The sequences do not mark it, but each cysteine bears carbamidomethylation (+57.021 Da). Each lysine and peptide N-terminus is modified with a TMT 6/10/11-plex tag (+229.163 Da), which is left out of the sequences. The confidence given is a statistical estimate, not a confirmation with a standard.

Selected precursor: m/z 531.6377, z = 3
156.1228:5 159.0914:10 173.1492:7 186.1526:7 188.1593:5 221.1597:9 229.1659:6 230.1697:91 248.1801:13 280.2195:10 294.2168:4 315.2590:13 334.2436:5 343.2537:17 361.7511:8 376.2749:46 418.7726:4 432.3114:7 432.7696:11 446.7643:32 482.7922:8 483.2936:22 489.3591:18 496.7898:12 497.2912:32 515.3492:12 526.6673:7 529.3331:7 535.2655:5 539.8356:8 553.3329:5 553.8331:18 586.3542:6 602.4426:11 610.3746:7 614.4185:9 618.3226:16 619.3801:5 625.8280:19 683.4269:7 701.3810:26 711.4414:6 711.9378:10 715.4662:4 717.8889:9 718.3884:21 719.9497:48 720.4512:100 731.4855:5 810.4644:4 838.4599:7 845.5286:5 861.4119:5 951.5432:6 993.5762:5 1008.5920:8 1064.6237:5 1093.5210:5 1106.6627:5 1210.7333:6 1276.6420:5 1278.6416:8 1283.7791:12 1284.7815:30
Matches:
  IWGDCTVRK 99%
PTMs: only the fixed ones
Formula: C65[13C]8H119N17[15N]2O18S
Error: +0.2 ppm
Explained intensity: 33%
Protein match: Serine--tRNA ligase, cytoplasmic (SARS1, P49591)
Taxon: Homo sapiens
Order taken from the database: T6-R8
Assigned peaks: 230.17 intact tag; 376.27 y1; 446.76 y5^2+; 701.38 b4; 625.83 y8^2+; 343.25 b1; 315.26 a1; 515.35 y2-NH3; 159.09 imm W; 614.42 y3-NH3; 529.33 b2; 586.35 b3; 861.41 b5; 715.47 y4-NH3
Probably co-isolated: KYNELLK (3+), giving 489.36 y2; 602.44 y3; 731.49 y4; 845.53 y5; 993.58 b4; 1008.59 y6; 1106.66 b5

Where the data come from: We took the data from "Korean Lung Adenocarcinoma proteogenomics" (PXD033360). Sample origin: Homo sapiens. The protein sample was treated with trypsin for digestion. Peptides were fragmented with HCD and the spectra were recorded on Q Exactive.